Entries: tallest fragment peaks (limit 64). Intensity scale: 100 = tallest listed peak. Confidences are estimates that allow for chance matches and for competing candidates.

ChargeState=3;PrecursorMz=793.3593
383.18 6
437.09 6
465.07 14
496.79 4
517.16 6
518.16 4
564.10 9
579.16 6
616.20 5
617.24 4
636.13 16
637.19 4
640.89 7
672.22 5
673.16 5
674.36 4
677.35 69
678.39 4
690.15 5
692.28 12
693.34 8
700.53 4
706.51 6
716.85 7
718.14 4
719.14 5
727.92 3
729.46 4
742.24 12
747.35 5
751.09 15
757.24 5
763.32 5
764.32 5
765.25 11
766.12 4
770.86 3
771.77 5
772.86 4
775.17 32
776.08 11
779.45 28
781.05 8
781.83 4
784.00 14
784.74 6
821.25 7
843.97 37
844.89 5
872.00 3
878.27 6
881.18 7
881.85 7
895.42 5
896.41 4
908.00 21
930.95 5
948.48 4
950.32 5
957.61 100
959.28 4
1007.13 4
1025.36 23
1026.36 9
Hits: {"TLC[Trioxidation]VVQEGFPTYGGLEGGAM[Oxidation]ER": 0.85, "another sequence or form": 0.15}
Elemental formula: C100H156N26O37S2
Calculated mass: 2377.0566 Da
Bonds covered: 8 of 21
Observed mass: 2377.056 Da
Fragment annotation: 957.61 is y18^2, 677.35 is y13^2, 843.97 is y16^2, 779.45 is y15^2, 1025.36 is b9, 908.00 is y17^2, 636.13 is y6, 751.09 is y14^2 or b14^2, 465.07 is b4, 692.28 is b6, 765.25 is y7, 1026.36 is b9 13C, 564.10 is b5, 821.25 is b7, 579.16 is y5, 637.19 is y6 13C, 766.12 is y7 13C

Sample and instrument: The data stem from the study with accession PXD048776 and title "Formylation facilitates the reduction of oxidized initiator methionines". The sample derives from Escherichia coli. Proteolysis was carried out with trypsin. Precursor fragmentation: CID. Fragment m/z values are accurate only to about 0.5.